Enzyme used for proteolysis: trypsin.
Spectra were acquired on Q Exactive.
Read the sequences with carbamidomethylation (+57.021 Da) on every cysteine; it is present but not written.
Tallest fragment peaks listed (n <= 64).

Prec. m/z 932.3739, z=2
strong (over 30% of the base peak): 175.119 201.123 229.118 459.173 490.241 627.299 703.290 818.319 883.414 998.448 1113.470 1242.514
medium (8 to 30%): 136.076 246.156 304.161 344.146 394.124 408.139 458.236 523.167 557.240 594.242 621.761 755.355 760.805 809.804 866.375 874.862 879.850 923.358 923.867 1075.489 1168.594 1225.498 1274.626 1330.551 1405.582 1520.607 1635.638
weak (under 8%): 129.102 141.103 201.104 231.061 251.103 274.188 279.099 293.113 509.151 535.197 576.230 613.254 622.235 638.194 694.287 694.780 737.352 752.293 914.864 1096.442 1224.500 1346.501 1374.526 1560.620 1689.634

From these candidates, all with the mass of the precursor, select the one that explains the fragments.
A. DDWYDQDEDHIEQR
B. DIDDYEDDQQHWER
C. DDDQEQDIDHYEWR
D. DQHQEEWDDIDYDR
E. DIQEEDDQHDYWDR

The answer is DIDDYEDDQQHWER, option B. Looking at matched b and y ions, we get 4 for A, 23 for B, 7 for C, 3 for D and 6 for E.

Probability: 0.99
Fragment matches:
136.076	Y immonium
175.119	y_1
201.123	a_2
229.118	b_2
231.061	DD internal
251.103	DY-CO internal
279.099	DY internal
293.113	YE internal
304.161	y_2
344.146	b_3
394.124	DDY internal
408.139	DYE internal
459.173	b_4
490.241	y_3
523.167	DDYE internal
557.240	y_8++
594.242	a_5
613.254	y_9-NH3++
621.761	y_9++
622.235	b_5
627.299	y_4
694.287	y_10-H2O++
694.780	y_10-NH3++
703.290	y_10++
737.352	y_5-H2O
752.293	y_11-NH3++
755.355	y_5
760.805	y_11++
809.804	y_12-NH3++
818.319	y_12++
874.862	y_13++
883.414	y_6
923.867	precursor-NH3++
998.448	y_7
1096.442	y_8-NH3
1113.470	y_8
1224.500	y_9-H2O
1225.498	y_9-NH3
1242.514	y_9
1405.582	y_10
1520.607	y_11
1635.638	y_12
1689.634	b_13